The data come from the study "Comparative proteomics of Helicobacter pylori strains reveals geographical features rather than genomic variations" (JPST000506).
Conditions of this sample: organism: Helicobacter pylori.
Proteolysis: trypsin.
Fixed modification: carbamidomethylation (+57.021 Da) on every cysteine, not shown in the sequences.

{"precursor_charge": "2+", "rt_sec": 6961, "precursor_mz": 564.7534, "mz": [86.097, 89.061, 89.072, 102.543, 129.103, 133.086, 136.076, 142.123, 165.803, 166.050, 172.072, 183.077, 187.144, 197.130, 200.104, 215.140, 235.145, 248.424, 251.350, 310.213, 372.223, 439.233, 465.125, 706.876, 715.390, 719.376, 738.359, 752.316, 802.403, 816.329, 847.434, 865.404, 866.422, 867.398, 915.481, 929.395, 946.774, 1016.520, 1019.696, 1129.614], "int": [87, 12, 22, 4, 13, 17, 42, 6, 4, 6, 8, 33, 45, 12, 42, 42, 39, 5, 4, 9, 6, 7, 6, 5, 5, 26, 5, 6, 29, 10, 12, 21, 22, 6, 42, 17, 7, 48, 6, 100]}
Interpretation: AQIDM(+15.99)DTYR
Match confidence: good
Other candidates: none
PTMs: oxidation on M5 | Molecular formula: C46H73N13O18S | Explained intensity: 32% | Cleavages seen: 3 of 8 | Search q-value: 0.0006 | From protein: tRNA uridine 5-carboxymethylaminomethyl modification enzyme MnmG (mnmG, P56138) | Taxon: Helicobacter pylori | Order taken from the database: A1-Q2, D4-D6, T7-R9
Peak annotations: 86.097 is imm. L/I, 136.076 is imm. Y, 183.077 is b2-17, 200.104 is b2, 439.233 is y3, 752.316 is y6-64, 816.329 is y6, 865.404 is y7-64, 929.395 is y7